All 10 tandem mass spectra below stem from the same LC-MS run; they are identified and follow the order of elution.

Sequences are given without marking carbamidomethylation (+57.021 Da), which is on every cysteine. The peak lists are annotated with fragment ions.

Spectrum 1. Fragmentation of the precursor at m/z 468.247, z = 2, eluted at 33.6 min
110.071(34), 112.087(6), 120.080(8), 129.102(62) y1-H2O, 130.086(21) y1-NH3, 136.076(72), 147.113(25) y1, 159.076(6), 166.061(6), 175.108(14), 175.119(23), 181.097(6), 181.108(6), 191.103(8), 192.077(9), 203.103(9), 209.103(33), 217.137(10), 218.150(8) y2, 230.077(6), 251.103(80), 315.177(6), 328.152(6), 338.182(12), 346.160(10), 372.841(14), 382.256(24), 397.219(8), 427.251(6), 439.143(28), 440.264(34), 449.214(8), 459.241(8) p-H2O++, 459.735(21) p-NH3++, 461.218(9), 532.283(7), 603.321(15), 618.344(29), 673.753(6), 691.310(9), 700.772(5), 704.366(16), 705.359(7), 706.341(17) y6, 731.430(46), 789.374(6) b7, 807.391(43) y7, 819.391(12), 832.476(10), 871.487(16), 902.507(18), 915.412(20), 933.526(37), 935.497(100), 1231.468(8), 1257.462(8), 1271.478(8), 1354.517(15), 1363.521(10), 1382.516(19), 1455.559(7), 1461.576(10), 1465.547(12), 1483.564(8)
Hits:
- KTEDIMAK: 90%
Explained intensity: 18%

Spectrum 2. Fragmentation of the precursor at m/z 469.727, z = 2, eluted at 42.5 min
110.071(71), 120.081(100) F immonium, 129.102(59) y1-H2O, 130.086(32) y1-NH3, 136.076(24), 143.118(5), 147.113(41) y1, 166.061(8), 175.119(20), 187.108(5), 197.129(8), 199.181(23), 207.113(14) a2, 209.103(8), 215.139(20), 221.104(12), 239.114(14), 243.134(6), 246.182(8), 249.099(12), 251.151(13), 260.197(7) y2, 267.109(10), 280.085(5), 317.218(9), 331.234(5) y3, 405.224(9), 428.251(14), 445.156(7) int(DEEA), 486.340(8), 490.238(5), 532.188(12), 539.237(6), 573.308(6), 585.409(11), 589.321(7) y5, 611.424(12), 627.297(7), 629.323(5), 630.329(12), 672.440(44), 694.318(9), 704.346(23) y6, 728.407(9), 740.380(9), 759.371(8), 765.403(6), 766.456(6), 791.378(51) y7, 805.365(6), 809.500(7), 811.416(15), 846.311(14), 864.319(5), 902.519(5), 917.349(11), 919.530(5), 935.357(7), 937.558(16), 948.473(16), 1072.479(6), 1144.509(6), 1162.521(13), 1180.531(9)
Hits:
- FSDEEAIK: 98%
Explained intensity: 36%

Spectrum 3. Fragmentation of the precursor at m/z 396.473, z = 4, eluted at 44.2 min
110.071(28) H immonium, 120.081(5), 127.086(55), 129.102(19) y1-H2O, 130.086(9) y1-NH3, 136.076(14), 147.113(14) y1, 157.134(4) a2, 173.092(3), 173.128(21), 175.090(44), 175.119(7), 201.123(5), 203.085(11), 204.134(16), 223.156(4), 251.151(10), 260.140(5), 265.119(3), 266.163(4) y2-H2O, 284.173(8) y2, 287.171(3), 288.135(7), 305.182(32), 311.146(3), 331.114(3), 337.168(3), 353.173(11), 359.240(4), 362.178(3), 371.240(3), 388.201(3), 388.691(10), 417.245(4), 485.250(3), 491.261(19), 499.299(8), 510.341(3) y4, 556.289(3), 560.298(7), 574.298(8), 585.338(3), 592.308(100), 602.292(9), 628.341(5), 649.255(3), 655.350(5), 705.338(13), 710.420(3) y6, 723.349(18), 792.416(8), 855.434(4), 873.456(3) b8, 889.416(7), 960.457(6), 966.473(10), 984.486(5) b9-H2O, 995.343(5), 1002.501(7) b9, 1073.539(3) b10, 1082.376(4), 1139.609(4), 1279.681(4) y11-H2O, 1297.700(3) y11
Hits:
- IATHLHAEEAIIHK: 90%
Explained intensity: 18%

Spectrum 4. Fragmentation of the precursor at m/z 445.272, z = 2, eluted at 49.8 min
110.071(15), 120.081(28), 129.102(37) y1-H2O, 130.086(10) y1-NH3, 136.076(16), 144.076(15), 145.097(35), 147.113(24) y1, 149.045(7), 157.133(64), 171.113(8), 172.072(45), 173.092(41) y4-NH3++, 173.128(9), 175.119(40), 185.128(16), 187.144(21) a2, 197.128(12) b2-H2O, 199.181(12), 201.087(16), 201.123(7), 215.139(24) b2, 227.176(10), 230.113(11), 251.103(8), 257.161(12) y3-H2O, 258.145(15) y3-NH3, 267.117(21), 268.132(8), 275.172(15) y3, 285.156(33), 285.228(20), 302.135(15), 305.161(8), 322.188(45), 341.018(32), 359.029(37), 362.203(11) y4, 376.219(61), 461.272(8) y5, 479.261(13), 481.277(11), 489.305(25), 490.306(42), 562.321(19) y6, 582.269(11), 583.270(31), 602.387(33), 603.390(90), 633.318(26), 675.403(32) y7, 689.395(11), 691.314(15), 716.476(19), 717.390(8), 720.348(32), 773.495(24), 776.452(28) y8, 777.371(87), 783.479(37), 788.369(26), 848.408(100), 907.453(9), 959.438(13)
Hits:
- ITLTVSAGK: 99%
Explained intensity: 19%
Apparently also in the isolation window: NGLLITQK (2+, m/z 443.77): b2 (172.072); b3 (285.156); y3 (376.219); y4 (489.305); y5 (602.387)

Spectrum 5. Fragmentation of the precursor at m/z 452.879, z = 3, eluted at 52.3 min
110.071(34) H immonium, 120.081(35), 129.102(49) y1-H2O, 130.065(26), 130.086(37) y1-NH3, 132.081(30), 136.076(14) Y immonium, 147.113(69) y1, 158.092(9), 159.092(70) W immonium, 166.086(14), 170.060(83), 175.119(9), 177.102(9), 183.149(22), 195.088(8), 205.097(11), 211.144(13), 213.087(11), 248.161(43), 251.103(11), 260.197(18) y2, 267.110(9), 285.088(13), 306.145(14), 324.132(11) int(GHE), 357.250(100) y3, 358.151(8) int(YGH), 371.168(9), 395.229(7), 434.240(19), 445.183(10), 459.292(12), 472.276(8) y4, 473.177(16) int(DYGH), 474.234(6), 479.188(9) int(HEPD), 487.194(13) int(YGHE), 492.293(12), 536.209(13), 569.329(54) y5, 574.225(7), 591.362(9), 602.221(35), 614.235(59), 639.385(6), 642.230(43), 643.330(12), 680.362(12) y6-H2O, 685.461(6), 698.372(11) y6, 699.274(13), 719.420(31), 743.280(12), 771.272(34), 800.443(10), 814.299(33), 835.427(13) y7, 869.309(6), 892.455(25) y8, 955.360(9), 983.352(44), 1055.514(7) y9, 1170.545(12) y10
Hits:
- WDYGHEPDPLK: 99%
Explained intensity: 42%

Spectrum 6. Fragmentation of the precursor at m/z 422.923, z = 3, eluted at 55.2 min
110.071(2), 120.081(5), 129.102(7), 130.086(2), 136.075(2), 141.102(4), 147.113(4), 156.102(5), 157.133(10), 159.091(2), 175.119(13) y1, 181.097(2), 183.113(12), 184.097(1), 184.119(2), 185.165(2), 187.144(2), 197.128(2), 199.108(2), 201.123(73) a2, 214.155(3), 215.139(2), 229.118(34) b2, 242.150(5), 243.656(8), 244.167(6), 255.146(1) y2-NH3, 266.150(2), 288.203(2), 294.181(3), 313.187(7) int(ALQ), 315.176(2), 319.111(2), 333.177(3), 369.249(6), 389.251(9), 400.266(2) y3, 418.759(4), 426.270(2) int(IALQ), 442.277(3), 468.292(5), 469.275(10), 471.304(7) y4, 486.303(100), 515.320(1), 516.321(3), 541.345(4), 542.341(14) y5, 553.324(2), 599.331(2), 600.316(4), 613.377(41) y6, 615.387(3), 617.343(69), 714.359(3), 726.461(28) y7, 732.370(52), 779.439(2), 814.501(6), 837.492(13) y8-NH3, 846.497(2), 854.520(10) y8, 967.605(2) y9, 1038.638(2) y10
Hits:
- DIALQIAAAKPR: 99%
Explained intensity: 39%

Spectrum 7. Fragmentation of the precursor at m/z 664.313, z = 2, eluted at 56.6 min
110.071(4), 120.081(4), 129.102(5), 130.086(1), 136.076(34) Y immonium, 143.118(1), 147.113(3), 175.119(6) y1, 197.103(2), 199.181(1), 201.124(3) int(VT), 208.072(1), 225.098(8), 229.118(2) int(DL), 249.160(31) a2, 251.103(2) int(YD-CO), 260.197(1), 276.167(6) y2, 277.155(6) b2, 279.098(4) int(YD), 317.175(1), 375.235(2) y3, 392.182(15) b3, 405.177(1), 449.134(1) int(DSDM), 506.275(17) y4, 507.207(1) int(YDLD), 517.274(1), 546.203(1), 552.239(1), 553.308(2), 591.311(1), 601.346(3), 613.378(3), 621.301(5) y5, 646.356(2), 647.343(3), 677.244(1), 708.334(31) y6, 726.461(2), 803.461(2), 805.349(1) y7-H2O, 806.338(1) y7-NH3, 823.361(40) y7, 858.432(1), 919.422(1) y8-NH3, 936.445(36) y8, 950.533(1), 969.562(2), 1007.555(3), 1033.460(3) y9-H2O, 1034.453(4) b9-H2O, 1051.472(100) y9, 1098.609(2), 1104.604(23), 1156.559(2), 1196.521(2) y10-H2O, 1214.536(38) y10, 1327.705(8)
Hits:
- IYDLDSDMVTR: 99%
Explained intensity: 80%

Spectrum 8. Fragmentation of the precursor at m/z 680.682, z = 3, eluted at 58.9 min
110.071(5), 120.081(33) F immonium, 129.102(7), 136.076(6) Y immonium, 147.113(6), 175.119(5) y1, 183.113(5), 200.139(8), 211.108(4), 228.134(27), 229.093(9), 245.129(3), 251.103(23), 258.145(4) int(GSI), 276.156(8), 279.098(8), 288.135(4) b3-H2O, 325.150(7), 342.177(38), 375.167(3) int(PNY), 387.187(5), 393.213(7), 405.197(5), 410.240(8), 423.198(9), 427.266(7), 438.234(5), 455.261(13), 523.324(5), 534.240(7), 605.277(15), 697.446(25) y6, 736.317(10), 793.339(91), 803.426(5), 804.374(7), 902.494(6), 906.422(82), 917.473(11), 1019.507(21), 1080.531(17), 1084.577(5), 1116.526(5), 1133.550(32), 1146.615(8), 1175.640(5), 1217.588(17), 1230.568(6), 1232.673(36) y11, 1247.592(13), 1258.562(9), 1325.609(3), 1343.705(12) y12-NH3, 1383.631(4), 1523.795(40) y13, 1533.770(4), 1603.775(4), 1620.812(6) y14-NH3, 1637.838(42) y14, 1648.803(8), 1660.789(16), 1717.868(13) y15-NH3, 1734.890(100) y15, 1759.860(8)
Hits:
- GTFPNYQGSIYDGVRPLR: 90%
Explained intensity: 34%
Apparently also in the isolation window: INNLLGMAEEEK (2+, m/z 680.84): y1 (147.113); b2 (228.134); y2 (276.156); b3 (342.177); y3 (405.197); b4 (455.261); y4 (534.240); y5 (605.277); y6 (736.317); y7 (793.339); y8 (906.422); y9 (1019.507); y10 (1133.550); y11 (1247.592)

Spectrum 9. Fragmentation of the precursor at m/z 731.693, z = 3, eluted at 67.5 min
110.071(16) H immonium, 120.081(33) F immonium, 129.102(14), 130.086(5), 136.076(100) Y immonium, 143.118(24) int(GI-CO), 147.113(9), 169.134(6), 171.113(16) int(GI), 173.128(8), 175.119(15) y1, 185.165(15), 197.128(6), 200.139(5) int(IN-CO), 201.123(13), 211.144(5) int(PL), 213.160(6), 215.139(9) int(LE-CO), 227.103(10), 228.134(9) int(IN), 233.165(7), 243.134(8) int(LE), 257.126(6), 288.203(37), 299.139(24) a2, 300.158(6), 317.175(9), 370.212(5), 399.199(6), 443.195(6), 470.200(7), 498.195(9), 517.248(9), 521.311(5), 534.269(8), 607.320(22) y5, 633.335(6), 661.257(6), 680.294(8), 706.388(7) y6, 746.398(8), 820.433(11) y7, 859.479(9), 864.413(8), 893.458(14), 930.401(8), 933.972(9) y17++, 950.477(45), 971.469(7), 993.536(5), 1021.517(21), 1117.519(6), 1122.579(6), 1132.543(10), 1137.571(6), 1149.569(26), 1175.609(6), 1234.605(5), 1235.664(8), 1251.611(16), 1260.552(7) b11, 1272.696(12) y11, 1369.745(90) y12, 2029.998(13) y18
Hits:
- YYDSSAHPPLEINVGIFDR: 99%
Explained intensity: 49%
Apparently also in the isolation window: VLNDYLLEELDK (2+, m/z 732.38): y1 (147.113); b2 (213.160); y6 (746.398); y7 (859.479); y9 (1137.571); y10 (1251.611)

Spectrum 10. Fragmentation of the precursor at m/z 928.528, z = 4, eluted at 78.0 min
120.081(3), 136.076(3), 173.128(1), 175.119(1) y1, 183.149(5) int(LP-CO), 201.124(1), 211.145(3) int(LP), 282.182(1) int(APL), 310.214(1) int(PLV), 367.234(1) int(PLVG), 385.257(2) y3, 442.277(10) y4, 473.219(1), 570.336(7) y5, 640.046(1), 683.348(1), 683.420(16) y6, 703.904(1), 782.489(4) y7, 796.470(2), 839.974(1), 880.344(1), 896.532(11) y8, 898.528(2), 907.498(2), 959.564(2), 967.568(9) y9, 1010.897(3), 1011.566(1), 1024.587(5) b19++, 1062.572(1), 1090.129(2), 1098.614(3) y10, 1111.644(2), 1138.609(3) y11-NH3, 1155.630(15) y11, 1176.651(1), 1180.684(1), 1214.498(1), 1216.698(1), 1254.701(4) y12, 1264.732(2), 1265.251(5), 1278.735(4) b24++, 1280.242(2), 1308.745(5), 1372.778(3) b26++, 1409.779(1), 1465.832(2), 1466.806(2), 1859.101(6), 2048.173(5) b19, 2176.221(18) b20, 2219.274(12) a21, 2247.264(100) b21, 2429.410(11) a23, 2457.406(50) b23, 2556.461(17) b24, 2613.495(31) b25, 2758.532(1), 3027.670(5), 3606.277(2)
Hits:
- ALAELPSREVLLAQVLRGMQAPLVGMANVLQGPIR: 90%
Explained intensity: 84%

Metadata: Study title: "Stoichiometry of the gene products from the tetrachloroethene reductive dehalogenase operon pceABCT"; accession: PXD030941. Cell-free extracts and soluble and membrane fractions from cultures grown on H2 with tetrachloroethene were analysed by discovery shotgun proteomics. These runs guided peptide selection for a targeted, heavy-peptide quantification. The enzyme used for digestion was trypsin. Data acquired on Orbitrap Exploris 480.